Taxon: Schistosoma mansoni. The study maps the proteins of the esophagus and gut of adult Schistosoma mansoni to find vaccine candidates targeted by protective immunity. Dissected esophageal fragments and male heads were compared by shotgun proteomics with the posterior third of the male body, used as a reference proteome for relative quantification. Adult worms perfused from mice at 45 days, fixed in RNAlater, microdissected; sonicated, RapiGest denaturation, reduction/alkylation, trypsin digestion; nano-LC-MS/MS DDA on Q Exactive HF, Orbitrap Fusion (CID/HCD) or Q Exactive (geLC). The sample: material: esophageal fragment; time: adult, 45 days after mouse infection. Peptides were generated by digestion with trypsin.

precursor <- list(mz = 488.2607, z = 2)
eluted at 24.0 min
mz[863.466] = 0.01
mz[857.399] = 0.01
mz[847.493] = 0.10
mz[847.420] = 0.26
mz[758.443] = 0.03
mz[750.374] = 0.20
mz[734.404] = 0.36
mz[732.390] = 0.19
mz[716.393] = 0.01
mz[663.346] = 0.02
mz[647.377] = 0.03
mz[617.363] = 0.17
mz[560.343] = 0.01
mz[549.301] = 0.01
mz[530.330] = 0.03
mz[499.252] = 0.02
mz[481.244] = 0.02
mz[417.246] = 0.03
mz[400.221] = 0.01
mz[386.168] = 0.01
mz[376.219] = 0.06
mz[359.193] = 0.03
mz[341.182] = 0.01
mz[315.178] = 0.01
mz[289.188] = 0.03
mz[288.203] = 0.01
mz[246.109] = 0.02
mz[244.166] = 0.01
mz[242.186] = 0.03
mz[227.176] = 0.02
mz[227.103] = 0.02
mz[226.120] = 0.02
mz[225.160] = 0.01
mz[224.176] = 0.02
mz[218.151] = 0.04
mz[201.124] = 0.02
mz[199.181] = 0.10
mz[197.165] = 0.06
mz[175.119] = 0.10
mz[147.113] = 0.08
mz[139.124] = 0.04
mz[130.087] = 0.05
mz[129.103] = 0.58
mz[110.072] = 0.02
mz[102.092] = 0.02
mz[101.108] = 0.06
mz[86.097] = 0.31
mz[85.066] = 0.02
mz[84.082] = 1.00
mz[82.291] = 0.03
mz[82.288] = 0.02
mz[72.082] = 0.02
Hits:
- KDDSILER 0.99
Calculated mass: 974.5033 Da; Precursor error: +3.7 ppm; Intensity explained: 50%; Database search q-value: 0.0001; Species: Schistosoma mansoni; Stretches of unproven order: L6-E7
Identified fragments: [(84.082, "imm(K-NH3)"), (86.097, "imm(L/I)"), (847.420, "y7"), (732.390, "y6"), (617.363, "y5"), (175.119, "y1"), (101.108, "a1"), (530.330, "y4"), (417.246, "y3"), (226.120, "b2-H2O"), (227.103, "b2-NH3"), (400.221, "y3-NH3")]
Probable co-eluting peptide: KLSSALSAAK, 2+, precursor 488.30. Ions: y1 147.113, y2 218.151, b2 242.186, y3 289.188, y4 376.219, y6 560.343, y7 647.377, y8 734.404, b8 758.443, y9 847.493